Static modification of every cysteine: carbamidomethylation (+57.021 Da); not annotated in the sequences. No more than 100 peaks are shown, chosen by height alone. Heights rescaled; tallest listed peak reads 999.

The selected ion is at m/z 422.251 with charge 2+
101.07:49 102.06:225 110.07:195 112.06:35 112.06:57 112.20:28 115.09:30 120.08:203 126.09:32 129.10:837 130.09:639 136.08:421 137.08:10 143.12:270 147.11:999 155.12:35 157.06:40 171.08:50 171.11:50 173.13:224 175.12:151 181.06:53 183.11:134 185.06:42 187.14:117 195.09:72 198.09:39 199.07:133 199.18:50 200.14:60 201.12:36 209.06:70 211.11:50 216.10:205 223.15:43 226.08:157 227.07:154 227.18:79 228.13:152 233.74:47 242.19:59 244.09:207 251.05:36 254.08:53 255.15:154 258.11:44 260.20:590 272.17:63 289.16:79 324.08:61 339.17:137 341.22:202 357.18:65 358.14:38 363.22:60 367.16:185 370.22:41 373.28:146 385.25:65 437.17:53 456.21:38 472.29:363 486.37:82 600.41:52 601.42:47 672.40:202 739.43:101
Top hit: NENLLLK, high
Formula: C37H66N10O12
Theoretical neutral mass: 842.4862 Da
Share of listed intensity explained: 50%
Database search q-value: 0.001
Neutral mass: 842.487 Da
Order not shown by the fragments: N1-E2
Annotated peaks: 147.11 y1 | 260.20 y2 | 373.28 y3 | 486.37 y4 | 600.41 y5 | 244.09 b2 | 358.14 b3 | 129.10 y1-H2O | 130.09 y1-NH3 | 242.19 y2-H2O | 226.08 b2-H2O | 227.07 b2-NH3 | 216.10 a2 | 339.17 int ENL-H2O | 341.22 int NLL | 357.18 int ENL | 102.06 imm(E)

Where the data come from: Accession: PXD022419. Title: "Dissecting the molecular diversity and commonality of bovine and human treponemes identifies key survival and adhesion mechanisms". Conditions of this sample: organism: Treponema pedis; material: cell pellet. Proteolysis was carried out with trypsin. Acquisition instrument: Q Exactive.